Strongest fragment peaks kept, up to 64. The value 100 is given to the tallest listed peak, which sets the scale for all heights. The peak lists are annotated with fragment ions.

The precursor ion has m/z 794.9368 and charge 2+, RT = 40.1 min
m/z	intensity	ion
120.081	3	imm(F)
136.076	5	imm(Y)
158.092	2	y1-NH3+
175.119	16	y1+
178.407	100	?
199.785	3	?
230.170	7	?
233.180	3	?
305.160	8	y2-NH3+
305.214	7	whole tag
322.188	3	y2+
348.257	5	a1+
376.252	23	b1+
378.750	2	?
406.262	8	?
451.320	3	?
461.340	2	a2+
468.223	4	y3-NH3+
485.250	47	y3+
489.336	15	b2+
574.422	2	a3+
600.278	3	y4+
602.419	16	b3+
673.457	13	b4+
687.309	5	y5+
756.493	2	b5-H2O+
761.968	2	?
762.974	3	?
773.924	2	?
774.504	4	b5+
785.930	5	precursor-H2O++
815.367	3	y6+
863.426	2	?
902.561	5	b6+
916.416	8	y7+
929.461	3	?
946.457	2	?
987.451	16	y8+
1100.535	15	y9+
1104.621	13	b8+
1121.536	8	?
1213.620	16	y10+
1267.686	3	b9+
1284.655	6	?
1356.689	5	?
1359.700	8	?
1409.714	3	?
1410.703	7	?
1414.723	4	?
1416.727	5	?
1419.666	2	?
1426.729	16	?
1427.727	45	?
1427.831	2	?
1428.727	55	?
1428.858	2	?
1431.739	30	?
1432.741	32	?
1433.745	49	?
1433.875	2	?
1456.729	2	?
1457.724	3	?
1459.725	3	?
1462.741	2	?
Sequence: [TMTpro]-ALLATQSDYFR (prob. 99%)
Bonds covered: 10 of 10
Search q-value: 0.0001
From protein: Kelch-like protein 15 (KLHL15, Q96M94)
Protein positions: 47-57
Species: Homo sapiens
Stretches of unproven order: none

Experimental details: Source species: Homo sapiens. Digestion enzyme: trypsin. Mass spectrometer: Orbitrap Fusion Lumos. Fragmentation method: HCD.